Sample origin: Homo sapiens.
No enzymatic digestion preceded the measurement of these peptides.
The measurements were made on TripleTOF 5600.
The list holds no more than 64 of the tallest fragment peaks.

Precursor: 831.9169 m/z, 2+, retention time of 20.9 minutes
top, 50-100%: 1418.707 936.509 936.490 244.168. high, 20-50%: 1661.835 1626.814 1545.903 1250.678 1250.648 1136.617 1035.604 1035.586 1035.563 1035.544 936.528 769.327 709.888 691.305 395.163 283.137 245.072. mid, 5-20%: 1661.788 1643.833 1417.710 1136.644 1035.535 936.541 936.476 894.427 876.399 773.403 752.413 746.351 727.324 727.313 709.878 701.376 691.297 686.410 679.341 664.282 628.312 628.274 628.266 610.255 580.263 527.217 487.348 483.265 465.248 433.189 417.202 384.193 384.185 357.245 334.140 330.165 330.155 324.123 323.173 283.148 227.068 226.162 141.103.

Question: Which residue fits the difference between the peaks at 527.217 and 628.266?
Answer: The difference is 101.049, which corresponds to threonine (T), residue mass 101.048.

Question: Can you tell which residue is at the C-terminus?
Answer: The residue is lysine (K).

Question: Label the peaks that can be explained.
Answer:
ion	m/z
y2 +PK	244.168
y3 +I	357.245
y6 +TVE	686.410
y8 +YS	936.509
y9 +V	1035.563
y10 +T	1136.617
y11 +N	1250.648
y13 +PA	1418.707
y13^2+	709.878
b2 +ED	245.072
b5 +PAN	527.217
b6 +T	628.266
b7 +V	727.324
y13-17^2+	701.376
b2-18	227.068
b3-18	324.123
b4-18	395.163
b6-18	610.255
internal-PAN	283.137
internal-TVE	330.165
internal-PANT	384.185
internal-STVE	417.202

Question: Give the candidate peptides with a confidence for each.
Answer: EDPANTVYSTVEIPK (secure, 99%)

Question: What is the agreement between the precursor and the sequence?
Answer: From the calculated m/z, 831.9147, an error of +2.7 ppm follows.